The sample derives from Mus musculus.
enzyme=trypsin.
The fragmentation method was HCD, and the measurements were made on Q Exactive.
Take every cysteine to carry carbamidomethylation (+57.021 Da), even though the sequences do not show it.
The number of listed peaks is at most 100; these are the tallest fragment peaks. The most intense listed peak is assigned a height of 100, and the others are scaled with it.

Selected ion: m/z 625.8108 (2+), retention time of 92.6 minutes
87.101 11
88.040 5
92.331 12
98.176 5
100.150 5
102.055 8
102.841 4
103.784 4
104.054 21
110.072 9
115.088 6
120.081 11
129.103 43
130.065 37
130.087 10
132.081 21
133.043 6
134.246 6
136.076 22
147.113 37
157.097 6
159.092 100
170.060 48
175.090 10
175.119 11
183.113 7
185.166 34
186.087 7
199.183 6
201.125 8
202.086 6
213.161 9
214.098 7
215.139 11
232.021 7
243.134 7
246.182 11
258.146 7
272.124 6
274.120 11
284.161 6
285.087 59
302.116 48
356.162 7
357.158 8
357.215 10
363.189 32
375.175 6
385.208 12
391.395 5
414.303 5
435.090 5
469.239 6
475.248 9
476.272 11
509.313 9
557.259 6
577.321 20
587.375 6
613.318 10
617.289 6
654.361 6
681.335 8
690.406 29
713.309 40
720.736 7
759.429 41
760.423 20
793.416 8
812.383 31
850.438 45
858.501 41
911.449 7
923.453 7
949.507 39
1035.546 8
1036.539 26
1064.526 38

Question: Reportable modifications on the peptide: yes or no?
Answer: No modifications to list.

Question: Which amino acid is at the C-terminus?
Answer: K, that is, lysine.

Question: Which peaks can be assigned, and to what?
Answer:
* 147.11 = y1
* 363.19 = y3
* 476.27 = y4
* 577.32 = y5
* 690.41 = y6
* 850.44 = y7
* 949.51 = y8
* 1064.53 = y9
* 302.12 = b2
* 129.10 = y1-H2O
* 130.09 = y1-NH3
* 258.15 = y2-H2O
* 274.12 = a2
* 617.29 = precursor-NH3²⁺
* 88.04 = immonium D
* 102.06 = immonium E
* 133.04 = immonium C(cam)
* 159.09 = immonium W

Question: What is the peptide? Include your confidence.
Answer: WDVCLTLSEK (confidence 99%)

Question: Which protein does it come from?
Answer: DNA topoisomerase 2-beta (Top2b, Q64511), residues 306 to 315.

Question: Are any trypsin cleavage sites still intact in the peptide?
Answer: None present.